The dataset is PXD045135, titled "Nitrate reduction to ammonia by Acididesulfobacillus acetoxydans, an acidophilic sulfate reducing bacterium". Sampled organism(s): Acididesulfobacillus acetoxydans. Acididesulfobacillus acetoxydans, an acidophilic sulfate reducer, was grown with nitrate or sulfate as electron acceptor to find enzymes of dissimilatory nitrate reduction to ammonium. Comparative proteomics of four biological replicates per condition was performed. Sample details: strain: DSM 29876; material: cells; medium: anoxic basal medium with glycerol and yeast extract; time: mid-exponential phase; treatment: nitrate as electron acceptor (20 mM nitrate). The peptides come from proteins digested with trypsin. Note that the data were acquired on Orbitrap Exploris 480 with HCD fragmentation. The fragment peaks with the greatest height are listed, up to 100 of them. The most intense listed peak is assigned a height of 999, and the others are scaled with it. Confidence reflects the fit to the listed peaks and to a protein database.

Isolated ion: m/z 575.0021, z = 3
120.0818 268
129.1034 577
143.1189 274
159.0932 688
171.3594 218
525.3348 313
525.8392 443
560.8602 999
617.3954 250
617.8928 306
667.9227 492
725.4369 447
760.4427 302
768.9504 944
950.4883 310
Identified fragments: y4 = 525.3348, y11^2 = 560.8602, y12^2 +L = 617.3954, y13^2 +T = 667.9227, y14^2 +D = 725.4369, y15^2 +S = 768.9504, y15-NH3^2 = 760.4427, imm. W = 159.0932, y12^2 13C = 617.8928
Peptide call: WSDTLAGLVAALRPPR - 90%
Modified residues: none
Theoretical neutral mass: 1721.9577 Da
Mass error: +15.5 ppm
Intensity explained: 69%
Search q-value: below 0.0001
Protein match: 6-phosphogluconate dehydrogenase, decarboxylating (DEACI_3355, A0A8S0XCN4)
Location: 46-61
Order taken from the database: A6-L12, R13-R16